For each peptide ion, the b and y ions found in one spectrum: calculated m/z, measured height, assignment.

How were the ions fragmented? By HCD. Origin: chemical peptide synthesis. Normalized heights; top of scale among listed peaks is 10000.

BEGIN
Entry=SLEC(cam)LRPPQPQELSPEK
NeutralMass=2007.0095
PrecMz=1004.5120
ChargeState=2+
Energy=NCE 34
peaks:
373.208,10000 [y3]
1081.546,7188 [b9]
759.382,6250 [b6]
1435.700,5312 [b12]
1635.816,4688 [b14]
460.240,4375 [y4]
147.113,2812 [y1]
1249.642,2812 [y11]
927.478,2500 [y8]
1306.657,1875 [b11]
1548.784,1562 [b13]
201.123,1250 [b2]
276.155,1250 [y2]
718.354,938 [b12 2+]
839.933,938 [y14 2+]
330.166,625 [b3]
490.197,625 [b4]
573.324,625 [y5]
653.832,625 [b11 2+]
702.367,625 [y6]
904.454,625 [y15 2+]
1405.743,625 [y12]
931.459,312 [b16 2+]
1807.901,312 [y15]
1861.911,312 [b16]
END

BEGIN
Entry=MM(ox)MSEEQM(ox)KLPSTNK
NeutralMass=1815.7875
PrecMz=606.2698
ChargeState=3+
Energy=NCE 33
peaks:
546.288,10000 [y5]
279.083,4800 [b2]
769.863,3201 [y13 2+]
704.343,2400 [y12 2+]
659.372,2200 [y6]
147.113,1899 [y1]
261.156,1600 [y2]
787.467,1300 [y7]
362.203,1000 [y3]
449.235,900 [y4]
843.381,900 [y14 2+]
660.827,700 [y11 2+]
596.306,600 [y10 2+]
934.503,600 [y8]
410.124,400 [b3]
1191.604,400 [y10]
273.648,300 [y5 2+]
497.156,300 [b4]
626.198,300 [b5]
467.755,200 [y8 2+]
531.784,200 [y9 2+]
755.241,200 [b6]
1062.561,200 [y9]
END

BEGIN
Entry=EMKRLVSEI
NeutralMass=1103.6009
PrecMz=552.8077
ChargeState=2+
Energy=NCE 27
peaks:
487.260,10000 [b8 2+]
757.439,5098 [b6]
488.286,4700 [y8 2+]
844.525,3201 [y7]
132.102,3101 [y1]
973.514,3000 [b8]
348.177,2700 [y3]
716.430,1899 [y6]
422.766,1400 [y7 2+]
261.145,1000 [y2]
658.370,900 [b5]
545.286,800 [b4]
261.090,600 [b2]
447.245,400 [y4]
379.223,300 [b6 2+]
560.329,200 [y5]
975.566,200 [y8]
END

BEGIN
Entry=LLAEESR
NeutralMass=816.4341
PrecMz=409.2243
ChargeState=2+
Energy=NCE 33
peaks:
591.273,10000 [y5]
704.357,7300 [y6]
175.119,3501 [y1]
262.151,3000 [y2]
391.194,1400 [y3]
520.236,1400 [y4]
227.175,1300 [b2]
298.213,200 [b3]
END

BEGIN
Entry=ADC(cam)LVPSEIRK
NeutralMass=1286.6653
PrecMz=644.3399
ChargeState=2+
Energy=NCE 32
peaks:
729.425,10000 [y6]
347.102,3201 [b3]
828.494,1899 [y7]
460.186,1700 [b4]
941.578,600 [y8]
416.298,500 [y3]
559.254,500 [b5]
551.308,300 [y9 2+]
147.113,200 [y1]
187.071,200 [b2]
632.373,200 [y5]
365.216,100 [y6 2+]
END

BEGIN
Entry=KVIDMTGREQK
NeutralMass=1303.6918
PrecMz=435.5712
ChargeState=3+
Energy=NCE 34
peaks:
964.452,10000 [y8]
718.384,5538 [y6]
849.425,4324 [y7]
539.271,4053 [y9 2+]
617.337,3783 [y5]
482.729,3242 [y8 2+]
425.216,2836 [y7 2+]
147.113,2027 [y1]
588.806,1891 [y10 2+]
456.282,1351 [b4]
1077.536,946 [y9]
275.171,675 [y2]
359.696,675 [y6 2+]
228.171,540 [b2]
341.255,405 [b3]
587.322,405 [b5]
373.199,270 [b7 2+]
515.771,270 [b9 2+]
560.315,270 [y4]
579.800,270 [b10 2+]
404.214,135 [y3]
451.250,135 [b8 2+]
END

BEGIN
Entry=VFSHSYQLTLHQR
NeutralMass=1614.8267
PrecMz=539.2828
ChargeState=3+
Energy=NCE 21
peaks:
685.352,10000 [y11 2+]
641.836,2100 [y10 2+]
440.236,2000 [y3]
758.886,2000 [y12 2+]
654.368,1899 [y5]
247.144,1801 [b2]
553.320,1801 [y4]
573.307,1801 [y9 2+]
532.264,1300 [b9 2+]
425.198,1000 [b7 2+]
327.688,800 [y5 2+]
529.791,800 [y8 2+]
849.389,700 [b7]
303.178,600 [y2]
657.336,600 [b11 2+]
767.452,600 [y6]
220.622,500 [y3 2+]
481.740,500 [b8 2+]
277.164,400 [y4 2+]
334.176,400 [b3]
384.230,400 [y6 2+]
721.365,400 [b12 2+]
471.235,300 [b4]
558.267,300 [b5]
962.473,300 [b8]
1063.521,300 [b9]
175.119,200 [y1]
448.259,200 [y7 2+]
1176.605,100 [b10]
END

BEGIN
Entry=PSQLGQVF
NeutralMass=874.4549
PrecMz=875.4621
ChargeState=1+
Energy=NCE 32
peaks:
313.151,10000 [b3]
611.315,5698 [b6]
426.235,4700 [b4]
710.383,3401 [b7]
483.256,1500 [b5]
265.155,700 [y2]
185.092,500 [b2]
END

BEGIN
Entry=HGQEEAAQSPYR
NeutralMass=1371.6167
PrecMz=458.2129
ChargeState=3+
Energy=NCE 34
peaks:
522.267,10000 [y4]
581.231,8599 [b5]
652.269,8501 [b6]
435.235,6299 [y3]
650.326,5498 [y5]
452.189,5400 [b4]
175.119,4399 [y1]
721.363,2600 [y6]
218.121,2400 [y3 2+]
723.306,1899 [b7]
323.146,1801 [b3]
338.182,1600 [y2]
195.088,1300 [b2]
291.119,1200 [b5 2+]
792.400,1100 [y7]
851.364,600 [b8]
326.638,500 [b6 2+]
226.598,200 [b4 2+]
261.637,200 [y4 2+]
362.156,200 [b7 2+]
END

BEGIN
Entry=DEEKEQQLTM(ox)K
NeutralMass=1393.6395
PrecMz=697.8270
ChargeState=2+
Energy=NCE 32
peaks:
147.113,10000 [y1]
395.196,6001 [y3]
245.077,5098 [b2]
893.440,5098 [y7]
294.148,4900 [y2]
511.271,3601 [y8 2+]
1101.506,3401 [b9]
575.792,3101 [y9 2+]
508.280,2500 [y4]
551.257,2400 [b9 2+]
764.397,2300 [y6]
636.339,2100 [y5]
1000.458,2000 [b8]
1021.535,1899 [y8]
374.119,1801 [b3]
887.374,1700 [b7]
500.733,1100 [b8 2+]
759.316,1100 [b6]
640.314,1000 [y10 2+]
502.214,900 [b4]
END

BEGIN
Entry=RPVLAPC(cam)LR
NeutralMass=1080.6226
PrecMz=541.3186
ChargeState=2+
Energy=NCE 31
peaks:
925.529,10000 [y8]
537.351,3701 [b5]
175.119,3401 [y1]
729.408,2300 [y6]
794.434,2000 [b7]
907.518,1600 [b8]
463.268,1500 [y8 2+]
545.286,1300 [y4]
616.324,1300 [y5]
828.476,1000 [y7]
466.314,700 [b4]
288.203,300 [y2]
317.705,200 [b6 2+]
END

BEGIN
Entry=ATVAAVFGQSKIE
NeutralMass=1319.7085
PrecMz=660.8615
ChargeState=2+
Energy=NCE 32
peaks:
661.352,10000 [y6]
808.420,9067 [y7]
343.198,6401 [b4]
414.235,5601 [b5]
907.488,4934 [y8]
978.525,4934 [y9]
1049.563,4268 [y10]
272.160,4133 [b3]
476.271,3733 [y4]
261.145,3601 [y2]
173.092,3333 [b2]
389.239,3066 [y3]
148.060,2534 [y1]
513.303,2134 [b6]
604.330,1067 [y5]
1148.631,933 [y11]
660.372,667 [b7]
932.484,533 [b10]
404.714,400 [y7 2+]
1060.579,400 [b11]
1173.663,400 [b12]
717.393,267 [b8]
845.452,267 [b9]
625.343,133 [y12 2+]
END